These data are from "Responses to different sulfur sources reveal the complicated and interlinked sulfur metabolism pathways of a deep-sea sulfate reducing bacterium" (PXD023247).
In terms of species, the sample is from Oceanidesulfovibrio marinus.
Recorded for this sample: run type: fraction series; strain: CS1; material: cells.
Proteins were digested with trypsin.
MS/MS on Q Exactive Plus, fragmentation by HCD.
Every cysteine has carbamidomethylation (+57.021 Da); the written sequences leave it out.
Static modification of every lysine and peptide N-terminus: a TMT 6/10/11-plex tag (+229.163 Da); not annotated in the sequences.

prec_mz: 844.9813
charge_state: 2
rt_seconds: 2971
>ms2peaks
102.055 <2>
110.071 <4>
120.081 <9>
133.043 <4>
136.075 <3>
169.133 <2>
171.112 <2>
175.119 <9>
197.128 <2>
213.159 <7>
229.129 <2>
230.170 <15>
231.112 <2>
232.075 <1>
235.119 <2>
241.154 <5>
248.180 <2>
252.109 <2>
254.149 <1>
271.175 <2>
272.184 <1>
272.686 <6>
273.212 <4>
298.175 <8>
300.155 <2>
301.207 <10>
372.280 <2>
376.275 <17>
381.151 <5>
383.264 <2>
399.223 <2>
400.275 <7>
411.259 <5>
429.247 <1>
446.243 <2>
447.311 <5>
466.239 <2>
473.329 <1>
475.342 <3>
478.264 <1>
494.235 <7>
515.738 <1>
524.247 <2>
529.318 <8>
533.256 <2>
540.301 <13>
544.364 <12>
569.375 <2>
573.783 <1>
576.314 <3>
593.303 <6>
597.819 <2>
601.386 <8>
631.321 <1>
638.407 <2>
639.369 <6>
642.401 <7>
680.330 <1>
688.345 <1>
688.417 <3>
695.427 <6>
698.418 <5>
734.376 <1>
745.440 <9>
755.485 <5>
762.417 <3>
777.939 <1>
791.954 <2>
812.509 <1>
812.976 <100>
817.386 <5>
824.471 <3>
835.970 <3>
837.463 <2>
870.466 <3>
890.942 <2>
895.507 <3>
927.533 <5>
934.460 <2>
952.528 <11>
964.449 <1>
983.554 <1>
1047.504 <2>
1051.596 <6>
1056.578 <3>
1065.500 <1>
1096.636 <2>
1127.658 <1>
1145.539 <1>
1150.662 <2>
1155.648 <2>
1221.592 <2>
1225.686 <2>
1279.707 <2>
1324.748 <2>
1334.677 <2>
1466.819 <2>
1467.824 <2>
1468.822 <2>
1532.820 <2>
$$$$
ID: AVELLGDEVM(+15.99)VLR (prob. 99%)
Elemental formula: C71[13C]4H130N17[15N]O23S
Monoisotopic mass: 1687.9381 Da
Precursor error: +5.9 ppm
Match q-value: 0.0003
Precursor neutral mass: 1687.948 Da
Labelled peaks: precursor-64^2 at 812.976 | whole tag at 230.170 | b1 at 301.207 | y1 at 175.119 | b3 at 529.318 | b2 at 400.275 | b4 at 642.401 | b7 at 927.533 | b5 at 755.485 | y6-64 at 698.418 | a1 at 273.212 | y6 at 762.417 | b8 at 1056.578 | y8-64 at 870.466 | precursor-18^2 at 835.970 | y12-64 at 1324.748 | b9 at 1155.648 | y8 at 934.460 | a2 at 372.280 | y2-17 at 271.175 | y5-64 at 569.375 | E immonium at 102.055 | y10-64 at 1096.636 | b6 at 812.509 | y9-64 at 983.554